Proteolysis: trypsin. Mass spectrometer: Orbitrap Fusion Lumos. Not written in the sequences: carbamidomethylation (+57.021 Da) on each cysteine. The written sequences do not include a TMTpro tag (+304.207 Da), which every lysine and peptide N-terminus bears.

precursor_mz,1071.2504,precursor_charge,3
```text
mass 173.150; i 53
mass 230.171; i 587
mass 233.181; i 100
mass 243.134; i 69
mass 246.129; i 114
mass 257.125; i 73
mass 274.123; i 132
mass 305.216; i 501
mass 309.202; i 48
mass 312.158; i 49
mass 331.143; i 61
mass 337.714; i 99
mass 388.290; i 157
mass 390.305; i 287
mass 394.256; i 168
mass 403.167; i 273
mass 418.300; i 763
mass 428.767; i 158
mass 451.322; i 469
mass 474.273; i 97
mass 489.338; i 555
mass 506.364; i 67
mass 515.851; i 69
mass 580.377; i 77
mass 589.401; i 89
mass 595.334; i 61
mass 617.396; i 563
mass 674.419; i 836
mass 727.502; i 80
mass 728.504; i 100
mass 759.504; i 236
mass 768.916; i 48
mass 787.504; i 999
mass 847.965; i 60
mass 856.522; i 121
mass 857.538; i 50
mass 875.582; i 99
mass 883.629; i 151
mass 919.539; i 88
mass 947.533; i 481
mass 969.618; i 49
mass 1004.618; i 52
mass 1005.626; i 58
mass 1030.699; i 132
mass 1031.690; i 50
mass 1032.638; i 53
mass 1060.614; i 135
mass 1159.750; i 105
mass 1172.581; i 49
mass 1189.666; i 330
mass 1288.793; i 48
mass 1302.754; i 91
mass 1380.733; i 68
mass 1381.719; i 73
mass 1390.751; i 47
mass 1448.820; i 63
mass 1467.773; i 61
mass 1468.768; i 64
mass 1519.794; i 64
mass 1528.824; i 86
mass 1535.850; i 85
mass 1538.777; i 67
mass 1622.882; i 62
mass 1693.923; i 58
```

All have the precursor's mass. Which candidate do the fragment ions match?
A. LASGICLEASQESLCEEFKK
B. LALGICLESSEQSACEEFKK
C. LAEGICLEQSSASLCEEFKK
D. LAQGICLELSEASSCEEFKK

D.

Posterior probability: 99%
Peaks accounted for: 787.504 is b5; 674.419 is b4; 418.300 is b1; 617.396 is b3; 489.338 is b2; 305.216 is cleaved tag; 947.533 is b6; 451.322 is y1; 1189.666 is b8; 390.305 is a1; 403.167 is int. CLE; 883.629 is y2; 1060.614 is b7; 274.123 is int. IC; 1030.699 is y3; 246.129 is int. IC-CO; 1159.750 is y4; 1302.754 is b9; 589.401 is a3; 919.539 is a6; 1535.850 is y7; 580.377 is y4²⁺; 257.125 is int. AQG; 515.851 is y3²⁺; 243.134 is int. LE; 1448.820 is y6; 1622.882 is y8; 331.143 is int. GIC; 1693.923 is y9; 1288.793 is y5